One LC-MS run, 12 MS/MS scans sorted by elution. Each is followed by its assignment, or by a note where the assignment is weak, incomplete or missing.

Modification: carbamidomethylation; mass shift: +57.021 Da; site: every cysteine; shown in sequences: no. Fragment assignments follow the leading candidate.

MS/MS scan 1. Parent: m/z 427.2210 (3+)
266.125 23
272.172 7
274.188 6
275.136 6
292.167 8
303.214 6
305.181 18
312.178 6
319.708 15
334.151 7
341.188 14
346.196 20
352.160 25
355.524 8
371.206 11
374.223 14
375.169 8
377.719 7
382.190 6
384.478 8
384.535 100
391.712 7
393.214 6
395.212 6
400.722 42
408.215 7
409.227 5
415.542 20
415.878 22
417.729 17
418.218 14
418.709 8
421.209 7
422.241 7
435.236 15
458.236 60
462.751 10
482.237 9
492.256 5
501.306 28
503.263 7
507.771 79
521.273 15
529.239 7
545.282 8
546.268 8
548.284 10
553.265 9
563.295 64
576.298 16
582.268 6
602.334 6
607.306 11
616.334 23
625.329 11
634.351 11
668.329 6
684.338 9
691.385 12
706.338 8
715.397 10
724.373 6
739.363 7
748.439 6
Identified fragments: 266.125: b(3); 384.535: y(10)^3; 391.712: y(7)-H2O^2; 400.722: y(7)^2; 408.215: y(11)^3; 458.236: y(4); 507.771: y(9)^2; 576.298: y(10)^2; 684.338: y(6)-NH3
Candidates: {"GAHVDVSRPEGR": "90%"}
Modified residues: none
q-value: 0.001
Order not shown by the fragments: V4-D5, V6-R8, P9-R12
Probable co-eluting peptide: HVDPVTGK, 2+, precursor 426.73. Ions: 305.181: y(3); 352.160: b(3); 501.306: y(5); 548.284: b(5); 616.334: y(6); 715.397: y(7)

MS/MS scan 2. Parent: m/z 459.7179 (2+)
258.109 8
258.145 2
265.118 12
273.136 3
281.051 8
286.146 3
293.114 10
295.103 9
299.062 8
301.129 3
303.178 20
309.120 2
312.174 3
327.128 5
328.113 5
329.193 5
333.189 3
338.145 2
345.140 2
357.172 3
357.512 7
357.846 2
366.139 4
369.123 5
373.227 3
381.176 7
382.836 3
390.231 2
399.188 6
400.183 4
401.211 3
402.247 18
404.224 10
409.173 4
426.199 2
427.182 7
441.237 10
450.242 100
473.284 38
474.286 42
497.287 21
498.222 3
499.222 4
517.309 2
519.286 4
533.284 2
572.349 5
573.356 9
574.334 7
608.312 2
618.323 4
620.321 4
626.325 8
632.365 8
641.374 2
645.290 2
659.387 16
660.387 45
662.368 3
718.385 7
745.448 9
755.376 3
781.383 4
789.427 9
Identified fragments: 265.118: a(2); 293.114: b(2); 329.193: y(3); 497.287: y(5); 608.312: y(6)-H2O; 626.325: y(6); 755.376: y(7)
Candidates: {"YEEPAPGR": "90%"}
Modified residues: none
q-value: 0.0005
Order not shown by the fragments: P4-A5, P6-R8
Probable co-eluting peptide: EAGSGLATGR, 2+, precursor 459.74. Ions: 258.109: b(3); 333.189: y(3); 345.140: b(4); 404.224: y(4); 517.309: y(5); 574.334: y(6); 718.385: y(8); 789.427: y(9)

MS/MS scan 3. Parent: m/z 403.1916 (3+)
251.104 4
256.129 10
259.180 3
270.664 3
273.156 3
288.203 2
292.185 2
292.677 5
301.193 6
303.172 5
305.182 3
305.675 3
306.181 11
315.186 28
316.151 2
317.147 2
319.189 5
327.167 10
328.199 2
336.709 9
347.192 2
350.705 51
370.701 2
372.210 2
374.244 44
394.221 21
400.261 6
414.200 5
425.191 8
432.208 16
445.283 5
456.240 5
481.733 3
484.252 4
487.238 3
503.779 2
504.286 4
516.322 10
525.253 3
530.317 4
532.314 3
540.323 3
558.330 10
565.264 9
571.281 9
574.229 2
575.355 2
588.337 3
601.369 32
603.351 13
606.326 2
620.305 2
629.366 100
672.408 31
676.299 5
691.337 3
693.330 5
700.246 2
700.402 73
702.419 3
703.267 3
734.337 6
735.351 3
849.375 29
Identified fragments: 347.192: y(3); 425.191: y(7)^2; 481.733: y(8)^2; 484.252: y(4); 525.253: y(9)^2; 571.281: y(5); 849.375: y(7)
Candidates: {"SASIDYSHAEK": "90%"}
Modified residues: none
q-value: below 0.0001
Order not shown by the fragments: S1-A2, D5-Y6, A9-K11

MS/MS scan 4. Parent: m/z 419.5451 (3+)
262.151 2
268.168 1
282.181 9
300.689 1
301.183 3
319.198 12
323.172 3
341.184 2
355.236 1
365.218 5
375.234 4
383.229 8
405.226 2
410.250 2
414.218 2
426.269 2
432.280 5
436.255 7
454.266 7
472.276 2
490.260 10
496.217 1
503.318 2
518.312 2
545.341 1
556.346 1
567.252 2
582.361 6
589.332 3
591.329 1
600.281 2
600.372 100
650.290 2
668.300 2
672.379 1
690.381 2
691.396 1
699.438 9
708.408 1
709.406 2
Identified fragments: 262.151: y(2); 375.234: y(3); 490.260: y(4); 496.217: b(5); 567.252: b(6); 589.332: y(5); 650.290: b(7)-H2O; 668.300: b(7); 672.379: y(6)-H2O; 690.381: y(6)
Candidates: {"AGHTEATVDLSR": "90%"}
Modified residues: none
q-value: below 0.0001
Order not shown by the fragments: A1-E5, S11-R12
Probable co-eluting peptide: HVPALTAK, 2+, precursor 418.75. Ions: 319.198: y(3); 405.226: b(4); 432.280: y(4); 503.318: y(5); 518.312: b(5); 600.372: y(6); 699.438: y(7)

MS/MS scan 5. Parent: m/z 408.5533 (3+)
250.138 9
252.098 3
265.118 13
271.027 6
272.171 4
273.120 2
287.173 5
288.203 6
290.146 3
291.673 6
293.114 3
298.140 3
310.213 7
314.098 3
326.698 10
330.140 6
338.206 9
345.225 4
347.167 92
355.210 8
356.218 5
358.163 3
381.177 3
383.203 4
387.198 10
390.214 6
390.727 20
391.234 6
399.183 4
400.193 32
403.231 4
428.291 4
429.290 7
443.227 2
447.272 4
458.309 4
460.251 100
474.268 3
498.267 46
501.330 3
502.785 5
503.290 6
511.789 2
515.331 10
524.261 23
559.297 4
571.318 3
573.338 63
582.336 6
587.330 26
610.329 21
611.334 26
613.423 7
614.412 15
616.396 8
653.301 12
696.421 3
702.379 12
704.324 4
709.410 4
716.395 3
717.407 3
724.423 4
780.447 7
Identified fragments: 288.203: y(2); 314.098: b(3)-NH3; 326.698: y(5)^2; 355.210: y(6)^2; 390.727: y(7)^2; 447.272: y(8)^2; 502.785: y(9)-H2O^2; 503.290: y(9)-H2O^2 13C; 511.789: y(9)^2; 515.331: y(4); 709.410: y(6); 780.447: y(7)
Candidates: {"SNEIAGHLNLR": "90%"}
Modified residues: none
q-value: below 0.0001
Order not shown by the fragments: S1-N2, L8-N9, L10-R11

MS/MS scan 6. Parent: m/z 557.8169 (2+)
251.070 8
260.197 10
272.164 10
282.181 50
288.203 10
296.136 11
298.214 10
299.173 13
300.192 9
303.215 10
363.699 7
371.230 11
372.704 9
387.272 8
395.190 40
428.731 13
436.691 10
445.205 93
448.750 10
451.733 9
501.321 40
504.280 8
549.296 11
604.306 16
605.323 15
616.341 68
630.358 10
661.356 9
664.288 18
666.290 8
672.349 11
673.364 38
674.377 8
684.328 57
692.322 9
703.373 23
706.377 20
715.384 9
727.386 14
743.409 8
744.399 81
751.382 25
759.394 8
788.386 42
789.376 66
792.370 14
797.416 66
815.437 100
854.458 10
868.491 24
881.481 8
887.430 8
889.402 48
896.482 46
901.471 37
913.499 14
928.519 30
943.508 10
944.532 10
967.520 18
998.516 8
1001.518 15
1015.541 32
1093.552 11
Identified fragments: 282.181: b(3)-H2O; 288.203: y(2); 300.192: b(3); 363.699: y(7)-H2O^2; 371.230: b(4); 372.704: y(7)^2; 387.272: y(3); 501.321: y(5); 549.296: p-NH3^2; 616.341: y(6); 744.399: y(7); 815.437: y(8); 928.519: y(9); 998.516: y(10)-NH3; 1015.541: y(10)
Candidates: {"VSLAQDGGVLR": "99%"}
Modified residues: none
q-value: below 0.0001
Order not shown by the fragments: L10-R11

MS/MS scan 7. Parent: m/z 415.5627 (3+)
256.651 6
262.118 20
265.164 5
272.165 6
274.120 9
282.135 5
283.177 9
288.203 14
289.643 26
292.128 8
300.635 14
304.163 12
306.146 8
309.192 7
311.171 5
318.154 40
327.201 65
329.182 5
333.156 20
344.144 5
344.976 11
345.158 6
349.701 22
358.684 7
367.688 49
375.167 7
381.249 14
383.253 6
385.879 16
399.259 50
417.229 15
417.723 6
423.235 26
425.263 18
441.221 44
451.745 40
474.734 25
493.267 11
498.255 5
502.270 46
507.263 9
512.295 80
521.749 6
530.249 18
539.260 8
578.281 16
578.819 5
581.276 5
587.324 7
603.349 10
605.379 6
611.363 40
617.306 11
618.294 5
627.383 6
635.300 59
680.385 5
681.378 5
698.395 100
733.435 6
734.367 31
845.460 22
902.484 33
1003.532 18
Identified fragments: 256.651: y(4)^2; 274.120: int GFS-H2O; 288.203: y(2); 292.128: int GFS; 306.146: int TGF; 329.182: int GLTG; 349.701: y(6)^2; 423.235: y(7)^2; 425.263: y(3); 451.745: y(8)^2; 493.267: y(9)-H2O^2; 502.270: y(9)^2; 512.295: y(4); 587.324: y(11)^2; 611.363: y(5); 680.385: y(6)-H2O; 698.395: y(6); 845.460: y(7); 902.484: y(8); 1003.532: y(9)
Candidates: {"AGLTGFSVSHLR": "99%"}
Modified residues: none
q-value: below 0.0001
Order not shown by the fragments: G2-L3, L11-R12
Probable co-eluting peptide: AFNFTEDVVGHHER, 4+, precursor 415.20. Ions: 304.163: y(2); 333.156: b(3); 441.221: y(3); 578.281: y(4); 581.276: b(5); 635.300: y(5); 734.367: y(6)

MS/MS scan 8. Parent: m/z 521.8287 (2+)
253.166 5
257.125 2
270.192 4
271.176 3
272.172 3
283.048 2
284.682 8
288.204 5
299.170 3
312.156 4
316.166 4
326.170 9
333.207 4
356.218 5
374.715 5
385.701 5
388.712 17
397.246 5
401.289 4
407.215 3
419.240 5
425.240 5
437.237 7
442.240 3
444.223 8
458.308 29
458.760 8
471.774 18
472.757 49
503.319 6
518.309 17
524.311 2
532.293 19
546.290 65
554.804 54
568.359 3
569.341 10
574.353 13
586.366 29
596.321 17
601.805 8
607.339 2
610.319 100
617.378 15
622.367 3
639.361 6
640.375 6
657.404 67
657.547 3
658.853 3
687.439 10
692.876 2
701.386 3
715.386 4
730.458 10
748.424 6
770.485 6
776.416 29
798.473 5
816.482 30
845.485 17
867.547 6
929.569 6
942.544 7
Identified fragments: 356.218: b(3); 503.319: y(5); 574.353: y(6); 687.439: y(7); 798.473: y(8)-H2O; 816.482: y(8); 929.569: y(9)
Candidates: {"LLEIAGLSVK": "90%"}
Modified residues: none
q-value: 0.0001
Order not shown by the fragments: G6-K10
Probable co-eluting peptide: VPDLVVFPR, 2+, precursor 521.31. Ions: 272.172: y(2); 312.156: b(3); 419.240: y(3); 425.240: b(4); 518.309: y(4); 524.311: b(5); 617.378: y(5); 730.458: y(6); 845.485: y(7); 942.544: y(8)

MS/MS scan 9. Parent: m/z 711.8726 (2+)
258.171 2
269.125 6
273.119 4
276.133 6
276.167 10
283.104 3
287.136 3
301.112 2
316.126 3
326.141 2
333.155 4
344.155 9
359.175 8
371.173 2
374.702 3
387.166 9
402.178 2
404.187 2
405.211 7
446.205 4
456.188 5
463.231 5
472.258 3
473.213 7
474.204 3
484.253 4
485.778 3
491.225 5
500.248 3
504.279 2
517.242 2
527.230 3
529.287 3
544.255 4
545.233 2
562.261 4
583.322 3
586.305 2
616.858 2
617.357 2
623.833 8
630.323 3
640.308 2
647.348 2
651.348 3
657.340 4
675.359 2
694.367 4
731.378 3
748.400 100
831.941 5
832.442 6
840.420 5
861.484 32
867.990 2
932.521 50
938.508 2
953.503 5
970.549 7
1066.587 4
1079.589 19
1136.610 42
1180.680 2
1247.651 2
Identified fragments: 269.125: b(3)-H2O; 273.119: int SQG; 276.133: int GFA; 276.167: y(2); 287.136: b(3); 333.155: int QGF; 344.155: b(4); 374.702: y(6)^2; 405.211: y(3); 463.231: a(5); 473.213: b(5)-H2O; 474.204: b(5)-NH3; 491.225: b(5); 504.279: y(4); 544.255: b(6)-H2O; 545.233: b(6)-NH3; 562.261: b(6); 623.833: y(11)-H2O^2; 651.348: y(5); 657.340: b(7)-H2O; 731.378: y(6)-NH3; 748.400: y(6); 861.484: y(7); 932.521: y(8); 1079.589: y(9); 1136.610: y(10); 1247.651: y(11)-NH3
Candidates: {"ASQGFALPFVETR": "99%"}
Modified residues: none
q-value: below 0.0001
Order not shown by the fragments: A1-Q3, T12-R13

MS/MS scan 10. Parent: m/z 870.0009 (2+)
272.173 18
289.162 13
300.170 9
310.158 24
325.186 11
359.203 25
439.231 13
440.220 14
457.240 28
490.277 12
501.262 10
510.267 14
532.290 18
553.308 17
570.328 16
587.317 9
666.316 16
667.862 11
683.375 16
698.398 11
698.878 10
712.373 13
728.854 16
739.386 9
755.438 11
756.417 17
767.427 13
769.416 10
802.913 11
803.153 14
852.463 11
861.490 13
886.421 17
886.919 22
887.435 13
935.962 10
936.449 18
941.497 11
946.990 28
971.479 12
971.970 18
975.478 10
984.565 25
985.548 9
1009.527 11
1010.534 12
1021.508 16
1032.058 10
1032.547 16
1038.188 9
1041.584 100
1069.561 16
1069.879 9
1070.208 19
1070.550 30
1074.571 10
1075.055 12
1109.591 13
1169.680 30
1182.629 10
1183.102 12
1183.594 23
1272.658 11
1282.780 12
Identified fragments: 325.186: int NLP; 439.231: b(5)-H2O; 440.220: b(5)-NH3; 457.240: b(5); 490.277: y(4); 570.328: b(6); 755.438: b(8); 861.490: p-NH3^2; 984.565: y(9); 1041.584: y(10); 1169.680: y(11)
Candidates: {"SALNALKGPLGNLPAFR": "90%"}
Modified residues: none
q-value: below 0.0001
Order not shown by the fragments: S1-A5, P9-L13, P14-R17

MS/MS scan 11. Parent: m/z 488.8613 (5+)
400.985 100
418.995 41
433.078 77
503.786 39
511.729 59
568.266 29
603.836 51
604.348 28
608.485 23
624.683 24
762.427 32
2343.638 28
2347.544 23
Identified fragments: 503.786: y(8)^2; 511.729: b(10)^2; 568.266: b(11)^2; 603.836: y(10)^2; 762.427: y(6)
Candidates: {"KEAGHDPETGIVSLMLHTLVHR": "60%", "anything else": "40%"}

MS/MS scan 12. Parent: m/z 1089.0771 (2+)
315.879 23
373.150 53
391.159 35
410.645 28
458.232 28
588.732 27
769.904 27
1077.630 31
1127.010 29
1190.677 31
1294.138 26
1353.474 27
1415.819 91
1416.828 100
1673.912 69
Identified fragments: 373.150: b(3)-H2O; 391.159: b(3); 1077.630: y(9); 1415.819: y(12); 1416.828: y(12) 13C; 1673.912: y(15)
Candidates: {"EFNIGSNPQLVEVLFTELK": "60%", "anything else": "40%"}

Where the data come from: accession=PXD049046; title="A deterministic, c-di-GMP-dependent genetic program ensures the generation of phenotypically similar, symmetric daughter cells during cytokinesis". The sample was taken from Myxococcus xanthus. The sample: material: cells; treatment: biotin 100 µM and cephalexin 35 µg/ml; time: 4 h; medium: 1% CTT liquid medium; extract: streptavidin enrichment of biotinylated proteins, on-bead tryptic digest. The peptides come from proteins digested with trypsin. These are HCD spectra acquired on Orbitrap Exploris 480.